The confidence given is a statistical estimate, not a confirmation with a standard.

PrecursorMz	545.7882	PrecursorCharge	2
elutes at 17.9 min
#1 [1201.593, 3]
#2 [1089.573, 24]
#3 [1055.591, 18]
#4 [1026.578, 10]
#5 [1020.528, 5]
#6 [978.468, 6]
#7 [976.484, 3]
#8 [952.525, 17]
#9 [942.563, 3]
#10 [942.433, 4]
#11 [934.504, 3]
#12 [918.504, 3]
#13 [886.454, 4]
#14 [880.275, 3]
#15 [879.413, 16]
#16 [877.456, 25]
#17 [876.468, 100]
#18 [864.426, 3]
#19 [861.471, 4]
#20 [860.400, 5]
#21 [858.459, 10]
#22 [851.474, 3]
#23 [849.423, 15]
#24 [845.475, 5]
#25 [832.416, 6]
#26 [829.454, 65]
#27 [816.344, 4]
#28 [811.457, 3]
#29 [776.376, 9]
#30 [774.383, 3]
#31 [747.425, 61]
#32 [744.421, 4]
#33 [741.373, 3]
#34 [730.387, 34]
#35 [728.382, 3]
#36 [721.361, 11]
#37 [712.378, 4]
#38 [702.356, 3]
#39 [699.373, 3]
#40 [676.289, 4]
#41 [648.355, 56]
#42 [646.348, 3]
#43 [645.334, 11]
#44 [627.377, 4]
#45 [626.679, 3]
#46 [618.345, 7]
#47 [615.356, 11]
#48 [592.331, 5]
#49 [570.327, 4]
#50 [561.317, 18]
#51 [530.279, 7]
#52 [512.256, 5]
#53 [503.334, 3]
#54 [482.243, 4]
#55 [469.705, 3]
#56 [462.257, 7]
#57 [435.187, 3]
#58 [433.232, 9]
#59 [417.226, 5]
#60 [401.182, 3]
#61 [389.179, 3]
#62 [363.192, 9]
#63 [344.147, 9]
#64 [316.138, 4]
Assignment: DVEVSVVSEK
Estimated confidence: 99%
Modifications: none
Elemental formula: C46H79N11O19
Cleavages seen: 6 of 9
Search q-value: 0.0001
Peak labels:
344.147,b3
363.192,y3
462.257,y4
561.317,y5
648.355,y6
728.382,b7
747.425,y7
858.459,y8-H2O
876.468,y8

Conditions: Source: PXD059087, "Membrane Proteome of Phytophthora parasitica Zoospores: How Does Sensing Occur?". Sample source (organism): Phytophthora nicotianae. Recorded for this sample: material: zoospore flagella membrane fraction; time: zoospore stage; medium: V8 liquid medium, then 2% water agar for 7 days, zoospores released in water; extract: membrane-enriched (Mem-PER), SDS-PAGE gel band in-gel tryptic digest. Digested with trypsin. Spectrometer: timsTOF Pro.